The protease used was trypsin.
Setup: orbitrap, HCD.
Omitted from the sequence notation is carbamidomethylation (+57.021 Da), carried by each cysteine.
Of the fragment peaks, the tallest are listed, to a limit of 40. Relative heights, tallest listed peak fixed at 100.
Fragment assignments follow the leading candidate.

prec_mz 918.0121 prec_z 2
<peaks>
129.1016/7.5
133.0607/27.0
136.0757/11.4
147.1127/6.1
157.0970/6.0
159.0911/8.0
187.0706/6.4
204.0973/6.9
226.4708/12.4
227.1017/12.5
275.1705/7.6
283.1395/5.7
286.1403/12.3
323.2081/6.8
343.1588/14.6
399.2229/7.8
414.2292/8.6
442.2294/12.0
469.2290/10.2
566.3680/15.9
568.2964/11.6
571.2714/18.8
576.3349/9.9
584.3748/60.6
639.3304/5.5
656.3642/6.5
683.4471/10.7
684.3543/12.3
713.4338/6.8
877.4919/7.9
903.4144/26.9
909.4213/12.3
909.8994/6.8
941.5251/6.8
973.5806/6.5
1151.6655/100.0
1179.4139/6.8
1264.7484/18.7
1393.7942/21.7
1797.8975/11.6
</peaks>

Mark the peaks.
147.1127: y1 +K, 275.1705: y2 +Q, 584.3748: y5 +PLV, 683.4471: y6 +V, 941.5251: y8 +EE, 1151.6655: y10 +PL, 576.3349: y10++, 1264.7484: y11 +L, 1393.7942: y12 +E, 286.1403: b3 +GDL, 343.1588: b4 +G, 442.2294: b5 +V, 571.2714: b6 +E, 684.3543: b7 +L, 129.1016: y1-H2O, 656.3642: a7, 157.0970: internal GV, 399.2229: internal LGVE, 469.2290: internal PLEE, 568.2964: internal PLEEV

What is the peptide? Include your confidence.
#1 GDLGVELPLEEVPLVQK (near certain, 99%)

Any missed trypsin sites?
The peptide contains none.

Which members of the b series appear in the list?
b3, b4, b5, b6 and b7.